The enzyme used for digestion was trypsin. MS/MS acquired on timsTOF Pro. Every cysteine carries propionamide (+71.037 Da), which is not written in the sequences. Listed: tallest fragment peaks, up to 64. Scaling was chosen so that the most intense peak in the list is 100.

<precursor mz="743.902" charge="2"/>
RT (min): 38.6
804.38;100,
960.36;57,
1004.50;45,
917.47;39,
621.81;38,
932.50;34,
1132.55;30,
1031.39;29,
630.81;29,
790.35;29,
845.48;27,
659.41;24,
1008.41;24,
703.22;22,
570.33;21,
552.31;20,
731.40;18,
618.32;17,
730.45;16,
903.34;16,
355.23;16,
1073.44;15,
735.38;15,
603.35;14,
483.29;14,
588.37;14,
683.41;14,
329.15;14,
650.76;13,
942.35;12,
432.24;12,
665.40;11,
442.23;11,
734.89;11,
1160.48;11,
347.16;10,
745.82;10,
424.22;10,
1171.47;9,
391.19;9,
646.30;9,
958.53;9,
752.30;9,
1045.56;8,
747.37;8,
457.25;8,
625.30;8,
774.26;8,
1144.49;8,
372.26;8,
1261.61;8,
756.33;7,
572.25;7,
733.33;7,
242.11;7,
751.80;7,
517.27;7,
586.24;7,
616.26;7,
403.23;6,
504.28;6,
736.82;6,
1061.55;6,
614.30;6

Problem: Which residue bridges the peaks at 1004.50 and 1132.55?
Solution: Taking the difference yields 128.05, in agreement with glutamine (Q), residue mass 128.06.

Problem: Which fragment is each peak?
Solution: 355.23 b3; 403.23 y3; 483.29 b4; 517.27 y4; 552.31 b5-H2O; 570.33 b5; 618.32 y5; 621.81 y11-H2O^2; 630.81 y11^2; 665.40 b6-H2O; 683.41 b6; 734.89 precursor-H2O^2; 735.38 precursor-NH3^2; 747.37 y6; 804.38 y7; 917.47 y8; 1004.50 y9; 1132.55 y10

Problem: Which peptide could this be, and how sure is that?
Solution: LLQQSIGETNVER
Posterior probability: 99%
Not ruled out: none

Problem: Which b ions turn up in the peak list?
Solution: b3, b4, b5 and b6.

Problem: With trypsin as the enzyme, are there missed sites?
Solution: It has none.